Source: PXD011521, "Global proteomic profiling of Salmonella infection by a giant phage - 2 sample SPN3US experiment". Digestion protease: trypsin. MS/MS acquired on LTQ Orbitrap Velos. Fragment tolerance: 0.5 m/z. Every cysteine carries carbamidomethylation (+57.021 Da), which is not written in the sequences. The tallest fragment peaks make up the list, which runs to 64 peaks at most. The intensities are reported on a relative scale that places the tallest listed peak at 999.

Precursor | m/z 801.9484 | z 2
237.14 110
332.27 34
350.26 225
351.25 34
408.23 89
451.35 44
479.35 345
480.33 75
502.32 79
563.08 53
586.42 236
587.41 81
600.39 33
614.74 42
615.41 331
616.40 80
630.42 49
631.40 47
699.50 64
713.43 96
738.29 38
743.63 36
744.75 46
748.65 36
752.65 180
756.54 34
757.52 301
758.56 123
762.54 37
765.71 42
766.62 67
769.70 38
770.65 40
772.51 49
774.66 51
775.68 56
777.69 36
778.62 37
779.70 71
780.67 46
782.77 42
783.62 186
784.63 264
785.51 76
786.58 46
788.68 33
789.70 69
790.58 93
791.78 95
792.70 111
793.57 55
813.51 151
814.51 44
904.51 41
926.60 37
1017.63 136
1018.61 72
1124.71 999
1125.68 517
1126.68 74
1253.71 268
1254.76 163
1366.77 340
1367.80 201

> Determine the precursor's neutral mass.
It is 1601.882 Da, since (m/z − 1.00728) × 2 gives that value.

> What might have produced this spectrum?
* VHLEPTINLPLSNR, probability 0.99

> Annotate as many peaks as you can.
237.14: b2, 332.27: b3-H2O, 350.26: b3, 351.25: b3 isotope, 451.35: a4, 479.35: b4, 480.33: b4 isotope, 563.08: y10 2+, 586.42: y5, 587.41: y5 isotope, 699.50: y6, 752.65: y13 2+, 762.54: a7, 772.51: b7-H2O, 790.58: b7, 813.51: y7, 814.51: y7 isotope, 904.51: b8, 926.60: y8, 1017.63: b9, 1018.61: b9 isotope, 1124.71: y10, 1125.68: y10 isotope, 1253.71: y11, 1254.76: y11 isotope, 1366.77: y12, 1367.80: y12 isotope

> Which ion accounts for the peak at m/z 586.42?
That peak, m/z 586.42, is y5: the last 5 residues (PLSNR), charge 1+.

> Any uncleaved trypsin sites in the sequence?
None were missed.

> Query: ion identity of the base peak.
m/z 1124.71 is y10: the last 10 residues (PTINLPLSNR), charge 1+.